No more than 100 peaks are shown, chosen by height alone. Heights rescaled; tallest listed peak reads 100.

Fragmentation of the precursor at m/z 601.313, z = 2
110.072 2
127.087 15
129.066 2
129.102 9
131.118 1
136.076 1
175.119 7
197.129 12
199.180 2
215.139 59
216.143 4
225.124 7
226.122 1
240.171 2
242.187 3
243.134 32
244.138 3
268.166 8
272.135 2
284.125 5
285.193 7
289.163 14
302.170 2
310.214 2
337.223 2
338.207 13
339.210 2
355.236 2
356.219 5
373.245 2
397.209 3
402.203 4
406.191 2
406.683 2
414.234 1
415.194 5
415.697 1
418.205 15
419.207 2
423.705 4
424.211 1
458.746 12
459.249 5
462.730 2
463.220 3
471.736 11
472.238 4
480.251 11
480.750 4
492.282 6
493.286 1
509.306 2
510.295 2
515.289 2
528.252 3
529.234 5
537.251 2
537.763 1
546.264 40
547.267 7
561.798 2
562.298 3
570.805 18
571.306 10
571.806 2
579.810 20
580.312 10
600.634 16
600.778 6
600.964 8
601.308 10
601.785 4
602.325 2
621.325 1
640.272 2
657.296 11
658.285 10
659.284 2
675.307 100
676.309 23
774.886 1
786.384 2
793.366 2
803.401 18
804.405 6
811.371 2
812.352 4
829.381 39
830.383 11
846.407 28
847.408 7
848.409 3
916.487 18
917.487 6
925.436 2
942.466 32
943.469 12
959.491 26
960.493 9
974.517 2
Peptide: EILK(+43.01)EQENR - 90%
Modifications: carbamylation on K4
Molecular formula: C49H84N16O19
Backbone bonds with an ion: 7 of 8
Species: Homo sapiens
Precursor neutral mass: 1200.611 Da
Order not fixed by the main ion series: E1-I2
Fragment matches: 175.119 y1+, 215.139 a2+, 216.143 a2+ M+1, 225.124 b2-H2O+, 243.134 b2+, 244.138 b2+ M+1, 272.135 y2-NH3+, 285.193 LK(+43.01) internal, 289.163 y2+, 338.207 b3-H2O+, 339.210 b3-H2O+ M+1, 356.219 b3+, 414.234 LK(+43.01)E internal, 415.194 y6-NH3++, 415.697 y6-NH3++ M+1, 418.205 y3+, 419.207 y3+ M+1, 423.705 y6++, 424.211 y6++ M+1, 471.736 y7-NH3++, 472.238 y7-NH3++ M+1, 480.251 y7++, 480.750 y7++ M+1, 509.306 b4-H2O+, 510.295 b4-NH3+, 528.252 y4-H2O+, 529.234 y4-NH3+, 546.264 y4+, 547.267 y4+ M+1, 657.296 y5-H2O+, 658.285 y5-NH3+, 659.284 y5-NH3+ M+1, 675.307 y5+, 676.309 y5+ M+1, 829.381 y6-NH3+, 830.383 y6-NH3+ M+1, 846.407 y6+, 847.408 y6+ M+1, 848.409 y6+ M+2, 942.466 y7-NH3+, 943.469 y7-NH3+ M+1, 959.491 y7+, 960.493 y7+ M+1

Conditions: Taxonomy: Homo sapiens. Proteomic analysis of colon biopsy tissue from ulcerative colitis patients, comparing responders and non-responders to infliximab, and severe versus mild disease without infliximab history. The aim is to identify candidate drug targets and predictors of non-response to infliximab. Sample conditions: material: colon biopsy tissue; clinical group: severe ulcerative colitis; treatment: none (no infliximab history). Proteins were digested with trypsin. Peptides were fragmented with HCD and the spectra were recorded on Orbitrap Exploris 480.